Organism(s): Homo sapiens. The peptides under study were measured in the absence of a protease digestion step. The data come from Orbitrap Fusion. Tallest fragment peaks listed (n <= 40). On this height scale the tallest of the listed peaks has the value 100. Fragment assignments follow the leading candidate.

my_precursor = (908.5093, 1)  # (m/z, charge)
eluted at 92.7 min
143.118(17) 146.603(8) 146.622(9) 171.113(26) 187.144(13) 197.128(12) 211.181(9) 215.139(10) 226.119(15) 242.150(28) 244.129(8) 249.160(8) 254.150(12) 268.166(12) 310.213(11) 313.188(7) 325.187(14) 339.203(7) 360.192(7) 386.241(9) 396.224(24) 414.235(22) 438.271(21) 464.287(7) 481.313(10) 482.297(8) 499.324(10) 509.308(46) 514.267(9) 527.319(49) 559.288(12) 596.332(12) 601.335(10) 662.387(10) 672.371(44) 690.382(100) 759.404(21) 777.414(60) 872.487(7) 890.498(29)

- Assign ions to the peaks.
  a2 (143.12); b2 (171.11); TL-CO internal (187.14); TL-H2O internal (197.13); TL internal (215.14); AAT-H2O internal (226.12); b3 (242.15); AAT internal (244.13); b4 (313.19); a5 (386.24); b5-H2O (396.22); b5 (414.24); a6 (499.32); b6-H2O (509.31); b6 (527.32); y5 (596.33); a7 (662.39); b7-H2O (672.37); b7 (690.38); b8-H2O (759.40); b8 (777.41); prec-H2O (890.50)

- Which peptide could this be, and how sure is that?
  1. GLAATLYSL, 0.98

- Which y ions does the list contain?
  y5.

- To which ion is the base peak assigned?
  m/z 690.382 is due to b7, that is, the first 7 residues (GLAATLY), charge 1+.